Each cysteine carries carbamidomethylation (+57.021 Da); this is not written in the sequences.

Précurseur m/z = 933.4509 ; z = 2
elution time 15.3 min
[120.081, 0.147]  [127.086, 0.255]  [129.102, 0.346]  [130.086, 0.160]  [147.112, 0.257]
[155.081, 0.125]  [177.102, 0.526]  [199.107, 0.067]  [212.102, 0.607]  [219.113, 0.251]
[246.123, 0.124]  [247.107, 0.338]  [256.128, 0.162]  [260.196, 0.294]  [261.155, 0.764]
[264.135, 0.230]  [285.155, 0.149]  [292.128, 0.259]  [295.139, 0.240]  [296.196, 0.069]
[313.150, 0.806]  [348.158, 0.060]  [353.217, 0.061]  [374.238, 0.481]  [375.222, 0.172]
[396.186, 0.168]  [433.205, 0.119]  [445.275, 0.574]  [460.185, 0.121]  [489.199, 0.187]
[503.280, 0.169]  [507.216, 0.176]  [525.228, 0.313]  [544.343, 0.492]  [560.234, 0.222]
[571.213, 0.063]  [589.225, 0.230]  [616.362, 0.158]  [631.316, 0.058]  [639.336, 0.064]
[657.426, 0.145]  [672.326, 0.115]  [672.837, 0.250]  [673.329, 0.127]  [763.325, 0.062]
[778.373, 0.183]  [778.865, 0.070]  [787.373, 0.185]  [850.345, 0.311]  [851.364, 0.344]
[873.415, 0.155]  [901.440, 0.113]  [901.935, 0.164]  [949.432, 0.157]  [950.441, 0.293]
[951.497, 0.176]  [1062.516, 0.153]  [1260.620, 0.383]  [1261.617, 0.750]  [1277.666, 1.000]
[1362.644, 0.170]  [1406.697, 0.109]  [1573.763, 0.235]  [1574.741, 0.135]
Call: GPTGM(ox)EPTQTSFLQDLK (prob. 0.99)
Modifications: oxidation on M5 | Chemical formula: C80H128N20O29S | Mass error: -0.2 ppm | Share of listed intensity explained: 35% | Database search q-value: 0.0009 | From protein: Large ribosomal subunit protein uL10 (rplp0, P22685) | Position in protein: 125-141 | Species: Dictyostelium discoideum | Cleavage: one end was not made by the enzyme | Stretches of unproven order: G1-P2, P7-F12
Ions assigned:
* 120.081 = immonium F
* 127.086 = a2
* 129.102 = y1-H2O
* 130.086 = y1-NH3
* 147.112 = y1
* 155.081 = b2
* 256.128 = b3
* 260.196 = y2
* 285.155 = a4
* 295.139 = b4-H2O
* 313.150 = b4
* 375.222 = y3
* 396.186 = b5-CH4SO
* 460.185 = b5
* 503.280 = y4
* 525.228 = b6-CH4SO
* 571.213 = b6-H2O
* 589.225 = b6
* 616.362 = y5
* 639.336 = y11++
* 1277.666 = y11
* 1406.697 = y12

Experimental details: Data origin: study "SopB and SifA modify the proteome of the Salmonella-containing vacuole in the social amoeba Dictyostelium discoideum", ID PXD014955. Species listed for the study: Dictyostelium discoideum and Salmonella enterica subsp. enterica serovar Typhimurium str. 14028S. Sample details: fraction: gel slice 7. Enzyme used for proteolysis: trypsin. Instrument: Q Exactive, HCD.